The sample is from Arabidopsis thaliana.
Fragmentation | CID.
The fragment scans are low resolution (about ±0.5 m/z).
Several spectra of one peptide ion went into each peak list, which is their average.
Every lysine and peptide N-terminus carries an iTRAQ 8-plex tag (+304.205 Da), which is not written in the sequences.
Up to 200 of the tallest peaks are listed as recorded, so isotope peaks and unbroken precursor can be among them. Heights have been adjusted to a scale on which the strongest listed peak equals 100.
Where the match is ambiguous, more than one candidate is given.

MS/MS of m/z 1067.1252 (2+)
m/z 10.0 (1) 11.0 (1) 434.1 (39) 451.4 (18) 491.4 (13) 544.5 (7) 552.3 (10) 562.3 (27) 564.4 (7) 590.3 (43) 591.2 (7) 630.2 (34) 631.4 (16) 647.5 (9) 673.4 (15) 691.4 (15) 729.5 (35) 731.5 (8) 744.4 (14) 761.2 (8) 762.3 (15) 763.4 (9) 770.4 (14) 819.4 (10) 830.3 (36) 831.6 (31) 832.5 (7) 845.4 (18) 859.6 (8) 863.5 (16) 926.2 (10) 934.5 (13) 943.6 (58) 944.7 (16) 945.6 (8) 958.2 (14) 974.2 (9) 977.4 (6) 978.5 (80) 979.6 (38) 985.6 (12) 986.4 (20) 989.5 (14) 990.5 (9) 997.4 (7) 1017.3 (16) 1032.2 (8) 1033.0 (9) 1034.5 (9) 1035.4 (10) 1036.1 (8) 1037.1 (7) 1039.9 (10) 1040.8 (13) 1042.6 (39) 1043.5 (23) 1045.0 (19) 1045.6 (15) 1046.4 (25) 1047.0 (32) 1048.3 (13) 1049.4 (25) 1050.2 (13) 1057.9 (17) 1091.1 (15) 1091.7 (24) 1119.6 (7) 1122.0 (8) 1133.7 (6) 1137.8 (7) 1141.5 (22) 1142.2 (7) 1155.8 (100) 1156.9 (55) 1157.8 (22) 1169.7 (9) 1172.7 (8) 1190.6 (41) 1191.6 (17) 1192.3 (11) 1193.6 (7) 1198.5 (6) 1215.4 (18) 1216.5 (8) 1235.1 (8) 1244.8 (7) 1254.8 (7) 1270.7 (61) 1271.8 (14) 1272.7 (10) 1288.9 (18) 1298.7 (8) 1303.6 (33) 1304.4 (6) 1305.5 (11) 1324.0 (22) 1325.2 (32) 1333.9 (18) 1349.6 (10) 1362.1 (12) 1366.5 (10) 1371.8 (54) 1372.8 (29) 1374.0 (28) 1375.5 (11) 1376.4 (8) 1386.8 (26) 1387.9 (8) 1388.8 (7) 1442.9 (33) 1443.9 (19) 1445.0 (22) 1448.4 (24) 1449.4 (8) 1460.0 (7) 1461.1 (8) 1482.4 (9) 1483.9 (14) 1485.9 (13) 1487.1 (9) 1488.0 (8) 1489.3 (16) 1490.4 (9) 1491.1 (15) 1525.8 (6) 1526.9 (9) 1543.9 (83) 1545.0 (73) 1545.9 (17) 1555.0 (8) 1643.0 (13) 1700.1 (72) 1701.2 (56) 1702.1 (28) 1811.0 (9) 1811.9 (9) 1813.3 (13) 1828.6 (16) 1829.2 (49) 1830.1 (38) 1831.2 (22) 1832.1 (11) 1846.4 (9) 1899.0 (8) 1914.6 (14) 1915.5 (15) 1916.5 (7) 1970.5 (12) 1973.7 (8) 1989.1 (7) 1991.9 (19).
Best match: EGVTATDLVLTVTQILR (confidence 99%)
Mods: only the fixed ones
Formula: C87[13C]7H165N24[15N]O30
Calculated mass: 2132.2359 Da
Explained intensity: 51%
Source protein: Aconitate hydratase 2, mitochondrial (ACO2, Q94A28)
Taxon: Arabidopsis thaliana
Order not shown by the fragments: T13-R17
Labelled peaks: 434.1 -> b1, 491.4 -> b2, 562.3 -> a3, 590.3 -> b3, 591.2 -> b3 iso1, 630.2 -> y5, 673.4 -> b4-H2O, 691.4 -> b4, 729.5 -> y6, 744.4 -> b5-H2O, 762.3 -> b5, 763.4 -> b5 iso1, 830.3 -> y7, 845.4 -> b6-H2O, 863.5 -> b6, 943.6 -> y8, 944.7 -> y8 iso1, 978.5 -> b7, 979.6 -> b7 iso1, 1042.6 -> y9, 1043.5 -> y9 iso1, 1091.7 -> b8, 1137.8 -> y10-H2O, 1155.8 -> y10, 1156.9 -> y10 iso1, 1172.7 -> b9-H2O, 1190.6 -> b9, 1191.6 -> b9 iso1, 1270.7 -> y11, 1271.8 -> y11 iso1, 1303.6 -> b10, 1304.4 -> b10 iso1, 1371.8 -> y12, 1372.8 -> y12 iso1, 1386.8 -> b11-H2O, 1387.9 -> b11-H2O iso1, 1442.9 -> y13, 1443.9 -> y13 iso1, 1485.9 -> b12-H2O, 1525.8 -> y14-H2O, 1526.9 -> y14-NH3, 1543.9 -> y14, 1545.0 -> y14 iso1, 1643.0 -> y15, 1700.1 -> y16, 1701.2 -> y16 iso1